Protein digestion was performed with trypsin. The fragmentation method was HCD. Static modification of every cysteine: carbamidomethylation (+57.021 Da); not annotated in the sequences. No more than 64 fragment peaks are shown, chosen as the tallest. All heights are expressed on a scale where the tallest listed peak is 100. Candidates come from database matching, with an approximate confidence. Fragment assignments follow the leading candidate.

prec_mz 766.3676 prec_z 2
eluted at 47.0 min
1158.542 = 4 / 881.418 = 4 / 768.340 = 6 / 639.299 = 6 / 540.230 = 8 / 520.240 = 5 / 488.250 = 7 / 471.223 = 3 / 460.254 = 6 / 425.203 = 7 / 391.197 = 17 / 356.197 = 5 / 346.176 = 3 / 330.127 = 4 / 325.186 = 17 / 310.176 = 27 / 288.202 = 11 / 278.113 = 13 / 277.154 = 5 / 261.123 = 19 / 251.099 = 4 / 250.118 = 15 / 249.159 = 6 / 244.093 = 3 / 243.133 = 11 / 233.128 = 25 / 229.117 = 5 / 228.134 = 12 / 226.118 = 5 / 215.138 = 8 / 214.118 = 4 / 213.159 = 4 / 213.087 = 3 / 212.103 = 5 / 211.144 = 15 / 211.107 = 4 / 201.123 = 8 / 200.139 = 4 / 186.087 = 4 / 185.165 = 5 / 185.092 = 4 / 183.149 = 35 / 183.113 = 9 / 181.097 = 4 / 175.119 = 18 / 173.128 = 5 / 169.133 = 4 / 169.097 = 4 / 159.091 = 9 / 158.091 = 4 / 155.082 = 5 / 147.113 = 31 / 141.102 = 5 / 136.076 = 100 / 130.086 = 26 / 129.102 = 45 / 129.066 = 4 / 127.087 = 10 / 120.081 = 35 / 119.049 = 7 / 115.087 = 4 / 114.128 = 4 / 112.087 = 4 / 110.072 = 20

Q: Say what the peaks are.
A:
129.102  y_1-H2O
130.086  y_1-NH3
136.076  imm. Y
147.113  y_1
233.128  a_2
261.123  b_2
310.176  y_2
325.186  internal PIN
330.127  internal VDD
356.197  b_3-H2O
391.197  internal INY
425.203  y_3
460.254  a_4
471.223  b_4-NH3
488.250  b_4
520.240  internal NYIE
540.230  y_4
639.299  y_5
768.340  y_6
881.418  y_7

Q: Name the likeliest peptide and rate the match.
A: YPINYIEVDDYK, 99%

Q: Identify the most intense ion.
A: The peak at m/z 136.076 comes from imm. Y, that is, the immonium ion of tyrosine.

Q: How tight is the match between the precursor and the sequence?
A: Since the calculated m/z is 766.3694, the error works out to -2.3 ppm.

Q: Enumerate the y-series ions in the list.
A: y1, y2, y3, y4, y5, y6 and y7.